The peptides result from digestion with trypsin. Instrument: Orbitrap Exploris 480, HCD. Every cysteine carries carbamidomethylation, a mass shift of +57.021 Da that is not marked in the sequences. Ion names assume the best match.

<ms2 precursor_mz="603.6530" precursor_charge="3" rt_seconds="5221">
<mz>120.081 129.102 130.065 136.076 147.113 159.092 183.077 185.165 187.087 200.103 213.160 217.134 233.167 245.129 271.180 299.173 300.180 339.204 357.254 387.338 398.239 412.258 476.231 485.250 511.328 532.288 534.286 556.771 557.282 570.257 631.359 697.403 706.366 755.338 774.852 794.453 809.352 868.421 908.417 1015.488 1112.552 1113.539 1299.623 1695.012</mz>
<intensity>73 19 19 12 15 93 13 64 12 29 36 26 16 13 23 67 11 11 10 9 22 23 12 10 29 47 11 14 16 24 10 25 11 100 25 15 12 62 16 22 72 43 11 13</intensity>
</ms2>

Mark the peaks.
y6 (755.34); immonium W (159.09); immonium F (120.08); y9 (1112.55); internal-VAQ (299.17); a2 (185.17); y7 (868.42); b2 (213.16); internal-AQ (200.10); b5 (511.33); internal-PF-CO (217.13); b6 (697.40); y4 (570.26); b4 (412.26); y8 (1015.49); internal-VAQV (398.24); y1-H2O (129.10); y1 (147.11); b7 (794.45); y9++ (556.77); internal-PF (245.13); immonium Y (136.08); internal-AQVW (485.25)

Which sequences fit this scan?
  IVAQVWPFLGQYMEK: very high